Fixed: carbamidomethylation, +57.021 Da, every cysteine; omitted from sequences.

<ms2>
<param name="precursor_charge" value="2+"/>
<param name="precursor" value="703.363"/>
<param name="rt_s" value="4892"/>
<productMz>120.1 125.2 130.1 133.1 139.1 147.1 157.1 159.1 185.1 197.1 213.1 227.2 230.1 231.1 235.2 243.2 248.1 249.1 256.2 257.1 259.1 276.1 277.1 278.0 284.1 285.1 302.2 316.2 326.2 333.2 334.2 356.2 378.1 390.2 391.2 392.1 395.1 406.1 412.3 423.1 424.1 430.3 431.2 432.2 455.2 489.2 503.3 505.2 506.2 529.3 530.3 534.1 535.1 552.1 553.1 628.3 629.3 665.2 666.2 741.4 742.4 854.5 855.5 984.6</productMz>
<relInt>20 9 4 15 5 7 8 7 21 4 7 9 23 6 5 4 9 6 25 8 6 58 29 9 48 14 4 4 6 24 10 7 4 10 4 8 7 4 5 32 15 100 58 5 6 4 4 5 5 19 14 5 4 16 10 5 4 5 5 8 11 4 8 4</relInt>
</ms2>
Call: CDFEILVVPWK - very strong, 99%
Chemical formula: C67H100N14O17S; Calculated monoisotopic mass: 1404.7112 Da; Matched intensity: 43%; Backbone bonds with an ion: 9 of 10; Precursor neutral mass: 1404.711 Da
Peak labels: 430.3 (y3+), 276.1 (b2+), 423.1 (b3+), 333.2 (y2+), 120.1 (imm F), 529.3 (y4+), 552.1 (b4+), 133.1 (a1+), 248.1 (a2+), 741.4 (y6+), 147.1 (y1+), 395.1 (a3+), 159.1 (imm W), 628.3 (y5+), 412.3 (y3-H2O+), 534.1 (b4-H2O+), 665.2 (b5+), 130.1 (y1-NH3+), 316.2 (y2-NH3+), 854.5 (y7+)

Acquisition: Proteins were cut into peptides with trypsin. MS/MS fragmentation: HCD. Fragments were measured at unit resolution, so match them within 0.5 m/z.